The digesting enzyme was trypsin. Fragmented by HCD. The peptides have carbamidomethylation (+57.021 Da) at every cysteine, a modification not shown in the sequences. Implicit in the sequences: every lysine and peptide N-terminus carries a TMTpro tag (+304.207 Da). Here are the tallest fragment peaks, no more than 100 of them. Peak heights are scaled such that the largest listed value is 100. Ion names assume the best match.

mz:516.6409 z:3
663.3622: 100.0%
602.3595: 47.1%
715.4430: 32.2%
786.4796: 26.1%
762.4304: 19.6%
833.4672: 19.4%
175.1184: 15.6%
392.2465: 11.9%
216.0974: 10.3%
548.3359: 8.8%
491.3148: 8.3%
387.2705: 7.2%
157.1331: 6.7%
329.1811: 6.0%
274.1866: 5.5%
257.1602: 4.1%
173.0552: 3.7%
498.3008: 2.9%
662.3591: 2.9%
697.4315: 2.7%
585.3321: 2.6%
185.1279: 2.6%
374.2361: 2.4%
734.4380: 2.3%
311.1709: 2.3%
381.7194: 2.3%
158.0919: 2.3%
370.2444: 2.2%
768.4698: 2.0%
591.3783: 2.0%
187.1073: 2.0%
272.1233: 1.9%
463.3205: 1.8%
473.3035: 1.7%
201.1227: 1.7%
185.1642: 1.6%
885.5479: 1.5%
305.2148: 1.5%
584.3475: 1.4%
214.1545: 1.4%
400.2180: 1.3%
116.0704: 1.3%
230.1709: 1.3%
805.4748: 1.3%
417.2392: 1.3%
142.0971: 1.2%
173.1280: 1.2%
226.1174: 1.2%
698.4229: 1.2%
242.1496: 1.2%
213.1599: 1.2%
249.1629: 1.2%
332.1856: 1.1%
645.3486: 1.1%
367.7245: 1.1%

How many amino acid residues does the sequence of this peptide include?
12 residues.

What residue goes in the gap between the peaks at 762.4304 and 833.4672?
The difference is 71.0368, which corresponds to alanine (A), residue mass 71.0371.

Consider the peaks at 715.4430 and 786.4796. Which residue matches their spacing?
The residue mass of alanine (A) is 71.0371, which matches the gap of 71.0366.

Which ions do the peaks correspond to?
int(AL-CO) = 157.1331, y1-NH3 = 158.0919, int(GD) = 173.0552, int(LS-CO) = 173.1280, y1 = 175.1184, int(AL) = 185.1279, int(IV-CO) = 185.1642, int(LS) = 201.1227, int(IV) = 213.1599, int(QI-CO) = 214.1545, int(SQ) = 216.0974, int(QI) = 242.1496, y2-NH3 = 257.1602, int(VGD) = 272.1233, y2 = 274.1866, cleaved tag = 305.2148, int(LSQ-H2O) = 311.1709, int(LSQ) = 329.1811, y3-NH3 = 370.2444, y3 = 387.2705, b1 = 392.2465, int(ALSQ) = 400.2180, a2 = 463.3205, b2-H2O = 473.3035, b2 = 491.3148, y4-NH3 = 498.3008, b3 = 548.3359, y5-H2O = 584.3475, y5-NH3 = 585.3321, y5 = 602.3595, b4-H2O = 645.3486, b4 = 663.3622, y6-H2O = 697.4315, y6-NH3 = 698.4229, y6 = 715.4430, a5 = 734.4380, b5 = 762.4304, y7-H2O = 768.4698, y7 = 786.4796, a6 = 805.4748, b6 = 833.4672, y8 = 885.5479

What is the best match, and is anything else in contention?
1. SVGDVALSQIVR, 99%

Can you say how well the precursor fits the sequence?
The theoretical m/z is 516.6407, which gives an error of +0.3 ppm.